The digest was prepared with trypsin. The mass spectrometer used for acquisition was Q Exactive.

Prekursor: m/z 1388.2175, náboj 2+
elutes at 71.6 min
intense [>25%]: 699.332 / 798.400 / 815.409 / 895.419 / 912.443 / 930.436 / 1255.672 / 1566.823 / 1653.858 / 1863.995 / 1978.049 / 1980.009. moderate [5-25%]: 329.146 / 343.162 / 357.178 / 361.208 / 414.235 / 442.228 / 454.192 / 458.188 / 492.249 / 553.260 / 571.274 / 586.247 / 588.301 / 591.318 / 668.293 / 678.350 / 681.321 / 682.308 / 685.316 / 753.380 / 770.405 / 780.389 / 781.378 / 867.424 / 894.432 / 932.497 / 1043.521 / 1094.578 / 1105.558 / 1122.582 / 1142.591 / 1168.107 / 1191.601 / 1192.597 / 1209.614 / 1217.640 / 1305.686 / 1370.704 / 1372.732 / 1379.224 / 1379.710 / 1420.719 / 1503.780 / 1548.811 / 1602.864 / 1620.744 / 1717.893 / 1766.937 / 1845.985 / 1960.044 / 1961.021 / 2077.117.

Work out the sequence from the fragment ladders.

A precursor at m/z 1388.2175 with charge 2+ means a neutral mass of 2774.420 Da.

y ions, from the C-terminus, starting at water plus a proton (19.018):
y? 361.208: +342.190 = tentatively R + W, order unknown
y? 492.249: +131.041 = M
y? 591.318: +99.069 = V
y? 678.350: +87.032 = S
y? 815.409: +137.059 = H
y? 930.436: +115.027 = D
y? 1043.521: +113.085 = L/I
y? 1142.591: +99.070 = V
y? 1255.672: +113.081 = L/I
y? 1370.704: +115.032 = D
y? 1566.823: +196.119 = tentatively P + V, order unknown
y? 1653.858: +87.035 = S
y? 1766.937: +113.079 = L/I
y? 1863.995: +97.058 = P
y? 1978.049: +114.054 = N
y? 2077.117: +99.068 = V
Spacing between the final y ion and MH+: 698.31 = a gap, not read here

From the N-terminus, the b series, with one proton (1.007) as its origin:
b? 343.162: +342.155 = a gap, not read here
b? 442.228: +99.066 = V
b? 571.274: +129.046 = E
b? 699.332: +128.058 = Q
b? 798.400: +99.068 = V
b? 912.443: +114.043 = N
b? 1122.582: +210.139 = tentatively L/I + P, order unknown
b? 1209.614: +87.032 = S
b? 1845.985: +636.371 = a gap, not read here
b? 1961.021: +115.036 = D

So far the sequence reads [gap 342.155]VEQVNPLS[gap 196.119]DLVLDHSVM[gap 342.190], with masses in place of the unread parts. Read L as L or I.

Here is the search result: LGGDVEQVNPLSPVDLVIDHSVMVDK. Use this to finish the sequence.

- LGGD: calculated 342.154, observed 342.155
- PV: calculated 196.121, observed 196.119
- VDK: calculated 342.190, observed 342.190
Peptide mass: 2774.416 Da (calculated).

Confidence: 99%
Peaks accounted for: 361.208 is y3+ +VDK | 492.249 is y4+ +M | 591.318 is y5+ +V | 678.350 is y6+ +S | 815.409 is y7+ +H | 930.436 is y8+ +D | 1043.521 is y9+ +I | 1142.591 is y10+ +V | 1255.672 is y11+ +L | 1370.704 is y12+ +D | 1566.823 is y14+ +PV | 1653.858 is y15+ +S | 1766.937 is y16+ +L | 1863.995 is y17+ +P | 932.497 is y17++ | 1978.049 is y18+ +N | 2077.117 is y19+ +V | 343.162 is b4+ | 442.228 is b5+ +V | 571.274 is b6+ +E | 699.332 is b7+ +Q | 798.400 is b8+ +V | 912.443 is b9+ +N | 1122.582 is b11+ +PL | 1209.614 is b12+ +S | 1845.985 is b18+ | 1961.021 is b19+ +D | 1548.811 is y14-H2O+ | 1094.578 is y20-NH3++ | 553.260 is b6-H2O+ | 681.321 is b7-H2O+ | 682.308 is b7-NH3+ | 780.389 is b8-H2O+ | 781.378 is b8-NH3+ | 894.432 is b9-H2O+ | 895.419 is b9-NH3+ | 1105.558 is b11-NH3+ | 1191.601 is b12-H2O+ | 1192.597 is b12-NH3+ | 414.235 is a5+ | 770.405 is a8+ | 1379.224 is precursor-H2O++ | 1379.710 is precursor-NH3++ | 329.146 is int. GGDV | 357.178 is int. VEQ